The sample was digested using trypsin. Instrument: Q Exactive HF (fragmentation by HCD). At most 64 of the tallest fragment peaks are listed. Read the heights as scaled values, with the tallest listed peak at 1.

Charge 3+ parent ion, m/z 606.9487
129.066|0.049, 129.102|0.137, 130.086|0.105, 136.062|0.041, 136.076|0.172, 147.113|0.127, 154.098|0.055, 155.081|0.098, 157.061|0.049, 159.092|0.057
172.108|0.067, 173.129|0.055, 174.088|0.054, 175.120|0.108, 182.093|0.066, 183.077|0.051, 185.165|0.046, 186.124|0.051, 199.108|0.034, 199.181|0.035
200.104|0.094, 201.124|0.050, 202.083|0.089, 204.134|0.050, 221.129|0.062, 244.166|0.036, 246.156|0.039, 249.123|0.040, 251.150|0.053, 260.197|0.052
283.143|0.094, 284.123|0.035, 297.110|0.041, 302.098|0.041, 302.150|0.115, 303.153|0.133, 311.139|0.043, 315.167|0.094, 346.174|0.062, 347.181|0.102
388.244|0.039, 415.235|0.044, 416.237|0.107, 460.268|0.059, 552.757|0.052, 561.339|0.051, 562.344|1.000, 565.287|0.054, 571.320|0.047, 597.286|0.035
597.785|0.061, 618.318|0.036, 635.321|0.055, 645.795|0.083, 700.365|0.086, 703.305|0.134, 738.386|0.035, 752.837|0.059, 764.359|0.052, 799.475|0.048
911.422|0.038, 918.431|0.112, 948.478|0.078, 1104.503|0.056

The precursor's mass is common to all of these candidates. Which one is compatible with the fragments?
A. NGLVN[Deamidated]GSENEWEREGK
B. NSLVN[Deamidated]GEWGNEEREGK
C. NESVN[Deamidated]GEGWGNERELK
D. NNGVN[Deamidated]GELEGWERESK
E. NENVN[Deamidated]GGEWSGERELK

Chosen: B (NSLVN[Deamidated]GEWGNEEREGK).

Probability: 98%
Fragment assignments: y1-H2O 129.102, y1-NH3 130.086, y1 147.113, Imm-W 159.092, a2 174.088, y2-H2O 186.124, b2 202.083, y2 204.134, internal-N[Deamidated]GE 302.098, b3 315.167, y9(2+) 552.757, y5 618.318, y11(2+) 645.795, y12(2+) 703.305, y13(2+) 752.837, y8 918.431, y9 1104.503